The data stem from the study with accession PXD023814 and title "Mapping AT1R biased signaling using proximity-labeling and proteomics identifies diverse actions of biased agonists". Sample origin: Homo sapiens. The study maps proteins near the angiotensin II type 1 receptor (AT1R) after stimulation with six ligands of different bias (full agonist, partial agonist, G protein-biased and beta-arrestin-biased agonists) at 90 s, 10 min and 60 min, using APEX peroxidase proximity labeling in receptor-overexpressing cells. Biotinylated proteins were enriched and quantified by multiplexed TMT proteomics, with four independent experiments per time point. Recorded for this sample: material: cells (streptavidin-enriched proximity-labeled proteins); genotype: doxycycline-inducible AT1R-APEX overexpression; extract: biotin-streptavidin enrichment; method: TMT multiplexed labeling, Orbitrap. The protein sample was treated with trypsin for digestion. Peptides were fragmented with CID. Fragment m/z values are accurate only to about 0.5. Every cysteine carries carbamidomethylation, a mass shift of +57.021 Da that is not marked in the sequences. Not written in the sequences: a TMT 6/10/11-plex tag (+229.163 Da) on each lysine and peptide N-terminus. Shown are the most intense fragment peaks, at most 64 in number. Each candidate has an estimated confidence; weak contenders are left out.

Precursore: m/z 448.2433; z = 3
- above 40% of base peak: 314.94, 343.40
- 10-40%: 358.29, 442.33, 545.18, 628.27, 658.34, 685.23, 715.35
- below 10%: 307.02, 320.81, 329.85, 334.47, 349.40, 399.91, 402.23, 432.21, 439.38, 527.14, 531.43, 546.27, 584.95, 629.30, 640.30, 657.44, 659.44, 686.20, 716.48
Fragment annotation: 314.94 -> y5++, 329.85 -> b4++, 343.40 -> y6++, 358.29 -> b5++, 399.91 -> y7++, 402.23 -> y3, 442.33 -> p-H2O+++, 545.18 -> b3, 546.27 -> b3 isotope, 628.27 -> y5, 629.30 -> y5 isotope, 640.30 -> b4-H2O, 658.34 -> b4, 659.44 -> b4 isotope, 685.23 -> y6, 686.20 -> y6 isotope, 715.35 -> b5, 716.48 -> b5 isotope
Matches:
  EEGIGPENLR (prob. 0.99)
Calculated monoisotopic mass: 1341.7091 Da
Precursor mass error: -0.8 ppm
Explained intensity: 93%
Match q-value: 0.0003
From protein: Acetyl-CoA carboxylase 1 (ACACA, Q13085)
Residues: 1789-1798
Neutral mass: 1341.708 Da
Order not fixed by the main ion series: E1-G3, P6-E7, N8-R10